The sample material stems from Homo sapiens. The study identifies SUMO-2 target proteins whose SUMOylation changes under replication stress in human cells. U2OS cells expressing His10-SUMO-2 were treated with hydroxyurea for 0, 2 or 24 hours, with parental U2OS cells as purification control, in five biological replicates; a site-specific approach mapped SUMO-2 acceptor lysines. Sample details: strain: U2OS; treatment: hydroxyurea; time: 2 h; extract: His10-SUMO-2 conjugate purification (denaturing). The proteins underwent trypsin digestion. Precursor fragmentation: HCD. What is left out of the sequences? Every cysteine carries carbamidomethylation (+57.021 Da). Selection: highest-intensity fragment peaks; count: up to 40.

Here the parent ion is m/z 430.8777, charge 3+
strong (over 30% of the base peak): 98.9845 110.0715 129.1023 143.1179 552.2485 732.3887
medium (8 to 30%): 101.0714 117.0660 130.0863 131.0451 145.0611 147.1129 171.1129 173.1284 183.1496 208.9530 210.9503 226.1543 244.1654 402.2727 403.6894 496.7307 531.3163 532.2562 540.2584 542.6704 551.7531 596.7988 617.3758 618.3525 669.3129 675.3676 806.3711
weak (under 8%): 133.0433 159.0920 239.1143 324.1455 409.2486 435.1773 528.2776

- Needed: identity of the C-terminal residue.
  Lysine, symbol K.

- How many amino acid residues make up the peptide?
  The peptide has 10 residues.

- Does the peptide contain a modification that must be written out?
  No, there is none to report.

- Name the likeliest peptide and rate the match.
  GLQWHHQCPK
Reliability: 99%
Alternatives: none

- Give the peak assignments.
  101.0714	Q immonium
110.0715	H immonium
129.1023	y1-H2O
130.0863	y1-NH3
133.0433	C(cam) immonium
143.1179	a2
147.1129	y1
159.0920	W immonium
171.1129	b2
226.1543	y2-H2O
244.1654	y2
324.1455	WH internal
403.6894	y6²⁺
496.7307	y7²⁺
532.2562	y4
552.2485	y8-NH3²⁺
669.3129	y5
806.3711	y6

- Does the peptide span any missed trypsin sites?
  Zero.

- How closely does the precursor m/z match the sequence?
  From the calculated m/z, 430.8769, an error of +1.9 ppm follows.

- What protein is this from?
  Zinc finger and BTB domain-containing protein 26 (ZBTB26, Q9HCK0), residues 268 to 277.

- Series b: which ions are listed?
  b2.